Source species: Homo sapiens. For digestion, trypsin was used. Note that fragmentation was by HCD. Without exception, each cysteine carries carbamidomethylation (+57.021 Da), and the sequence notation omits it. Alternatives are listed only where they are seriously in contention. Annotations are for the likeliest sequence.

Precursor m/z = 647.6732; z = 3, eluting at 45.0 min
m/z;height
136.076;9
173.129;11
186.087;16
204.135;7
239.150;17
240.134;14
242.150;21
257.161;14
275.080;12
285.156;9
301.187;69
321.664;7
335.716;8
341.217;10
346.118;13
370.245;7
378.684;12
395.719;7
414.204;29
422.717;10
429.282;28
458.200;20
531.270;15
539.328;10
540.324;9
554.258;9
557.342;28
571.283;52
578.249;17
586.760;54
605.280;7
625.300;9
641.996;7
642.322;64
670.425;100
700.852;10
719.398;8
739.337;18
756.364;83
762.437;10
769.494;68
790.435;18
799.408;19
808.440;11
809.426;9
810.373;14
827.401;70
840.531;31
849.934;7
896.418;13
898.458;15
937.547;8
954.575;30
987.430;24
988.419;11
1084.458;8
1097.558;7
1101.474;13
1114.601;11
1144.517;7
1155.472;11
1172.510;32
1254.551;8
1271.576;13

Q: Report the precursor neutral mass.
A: M = (m/z − 1.00728) × 3 = 1939.998 Da.

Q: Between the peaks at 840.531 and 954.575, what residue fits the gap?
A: Gap: 114.044 | Match: asparagine (N) | Residue mass: 114.043

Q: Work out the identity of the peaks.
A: 204.135 y2 +GK | 301.187 y3 +P | 429.282 y4 +K | 557.342 y5 +Q | 670.425 y6 +I | 335.716 y6 2+ | 769.494 y7 +V | 840.531 y8 +A | 954.575 y9 +N | 1114.601 y10 +C | 458.200 b3 +(carb)-REE | 571.283 b4 +I | 642.322 b5 +A | 321.664 b5 2+ | 756.364 b6 +N | 378.684 b6 2+ | 827.401 b7 +A | 414.204 b7 2+ | 987.430 b8 +C | 1101.474 b9 +N | 1172.510 b10 +A | 586.760 b10 2+ | 1271.576 b11 +V | 937.547 y9-NH3 | 554.258 b4-NH3 | 625.300 b5-NH3 | 739.337 b6-NH3 | 810.373 b7-NH3 | 578.249 b10-NH3 2+ | 1254.551 b11-NH3 | 799.408 a7 | 1144.517 a10 | 641.996 prec-NH3 3+ | 186.087 AN internal | 242.150 IQ internal | 257.161 QK internal | 275.080 CN internal | 285.156 NAV internal | 341.217 VIQ internal | 346.118 NAC internal | 370.245 IQK internal

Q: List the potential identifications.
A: (carb)-REEIANACNAVIQKPGK - 99%

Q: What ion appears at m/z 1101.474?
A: The peak at m/z 1101.474 is the ion b9, which here means the first 9 residues (REEIANACN), charge 1+.